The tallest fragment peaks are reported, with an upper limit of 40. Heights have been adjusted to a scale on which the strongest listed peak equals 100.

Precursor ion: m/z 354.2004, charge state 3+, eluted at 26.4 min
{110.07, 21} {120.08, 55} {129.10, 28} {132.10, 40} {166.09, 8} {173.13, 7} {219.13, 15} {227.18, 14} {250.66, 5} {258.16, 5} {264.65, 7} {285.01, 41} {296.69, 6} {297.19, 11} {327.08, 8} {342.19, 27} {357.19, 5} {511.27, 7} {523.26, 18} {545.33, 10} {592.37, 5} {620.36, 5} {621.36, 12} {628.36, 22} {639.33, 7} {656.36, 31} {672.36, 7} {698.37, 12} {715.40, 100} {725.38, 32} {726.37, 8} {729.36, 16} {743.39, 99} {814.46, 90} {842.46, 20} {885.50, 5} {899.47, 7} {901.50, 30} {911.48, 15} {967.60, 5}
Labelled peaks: y1+ 132.10; y2+ 219.13; b4++ 264.65; b5+ 656.36; b6+ 743.39; b7+ 842.46; b4-NH3+ 511.27; b5-NH3+ 639.33; b6-H2O+ 725.38; b6-NH3+ 726.37; b8-H2O+ 911.48; a5+ 628.36; a6+ 715.40; a7+ 814.46
Top hit: RRSQQSVSL, probability 0.99
Modified residues: none; Molecular formula: C42H77N17O15; Theoretical neutral mass: 1059.5785 Da; Mass error: +0.8 ppm; Share of listed intensity explained: 57%; Bonds covered: 5 of 8; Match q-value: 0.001; Source protein: A-kinase anchor protein 13 (AKAP13, Q12802); Residues: 1893-1901; Neutral mass: 1059.579 Da; Stretches of unproven order: R1-Q4

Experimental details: Sample from Homo sapiens. No digest: the peptides were measured without adding a protease. MS/MS acquired on orbitrap.